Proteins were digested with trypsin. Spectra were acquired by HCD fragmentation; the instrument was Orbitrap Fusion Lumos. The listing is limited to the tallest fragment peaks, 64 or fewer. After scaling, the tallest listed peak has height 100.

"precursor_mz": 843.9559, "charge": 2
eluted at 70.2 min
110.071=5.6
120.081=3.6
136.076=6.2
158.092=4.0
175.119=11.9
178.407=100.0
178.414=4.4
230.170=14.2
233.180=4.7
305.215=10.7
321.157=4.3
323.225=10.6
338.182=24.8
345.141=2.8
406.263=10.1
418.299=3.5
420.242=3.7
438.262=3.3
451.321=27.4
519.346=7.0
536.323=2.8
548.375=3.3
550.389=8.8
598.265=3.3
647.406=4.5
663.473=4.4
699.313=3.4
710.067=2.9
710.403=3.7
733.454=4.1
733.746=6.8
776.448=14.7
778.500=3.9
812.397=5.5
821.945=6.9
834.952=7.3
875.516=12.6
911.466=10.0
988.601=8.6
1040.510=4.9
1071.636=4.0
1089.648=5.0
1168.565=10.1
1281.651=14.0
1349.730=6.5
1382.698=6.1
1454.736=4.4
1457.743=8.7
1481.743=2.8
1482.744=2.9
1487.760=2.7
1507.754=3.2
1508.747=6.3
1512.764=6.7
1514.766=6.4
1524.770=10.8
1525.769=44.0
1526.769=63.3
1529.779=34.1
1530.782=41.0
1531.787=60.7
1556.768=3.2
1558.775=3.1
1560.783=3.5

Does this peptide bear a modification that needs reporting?
Yes, the peptide carries a TMTpro tag on the N-terminus.

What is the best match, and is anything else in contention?
[+304.2071]-TLQEVLTMEYR, secure, 99%

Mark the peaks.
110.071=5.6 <?>
120.081=3.6 <?>
136.076=6.2 <immonium Y>
158.092=4.0 <y1-NH3>
175.119=11.9 <y1>
178.407=100.0 <?>
178.414=4.4 <?>
230.170=14.2 <?>
233.180=4.7 <?>
305.215=10.7 <cleaved tag>
321.157=4.3 <y2-NH3>
323.225=10.6 <?>
338.182=24.8 <y2>
345.141=2.8 <?>
406.263=10.1 <b1>
418.299=3.5 <?>
420.242=3.7 <?>
438.262=3.3 <?>
451.321=27.4 <?>
519.346=7.0 <b2>
536.323=2.8 <?>
548.375=3.3 <?>
550.389=8.8 <?>
598.265=3.3 <y4>
647.406=4.5 <b3>
663.473=4.4 <?>
699.313=3.4 <y5>
710.067=2.9 <?>
710.403=3.7 <?>
733.454=4.1 <?>
733.746=6.8 <?>
776.448=14.7 <b4>
778.500=3.9 <?>
812.397=5.5 <y6>
821.945=6.9 <?>
834.952=7.3 <precursor-H2O 2+>
875.516=12.6 <b5>
911.466=10.0 <y7>
988.601=8.6 <b6>
1040.510=4.9 <y8>
1071.636=4.0 <b7-H2O>
1089.648=5.0 <b7>
1168.565=10.1 <y9>
1281.651=14.0 <y10>
1349.730=6.5 <b9>
1382.698=6.1 <?>
1454.736=4.4 <?>
1457.743=8.7 <?>
1481.743=2.8 <?>
1482.744=2.9 <?>
1487.760=2.7 <?>
1507.754=3.2 <?>
1508.747=6.3 <?>
1512.764=6.7 <?>
1514.766=6.4 <?>
1524.770=10.8 <?>
1525.769=44.0 <?>
1526.769=63.3 <?>
1529.779=34.1 <?>
1530.782=41.0 <?>
1531.787=60.7 <?>
1556.768=3.2 <?>
1558.775=3.1 <?>
1560.783=3.5 <?>

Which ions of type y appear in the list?
y1, y2, y4, y5, y6, y7, y8, y9 and y10.

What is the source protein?
3-hydroxyisobutyryl-CoA hydrolase, mitochondrial (HIBCH, Q6NVY1), residues 321 to 331.

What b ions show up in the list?
b1, b2, b3, b4, b5, b6, b7 and b9.

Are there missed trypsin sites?
Missed sites: 0.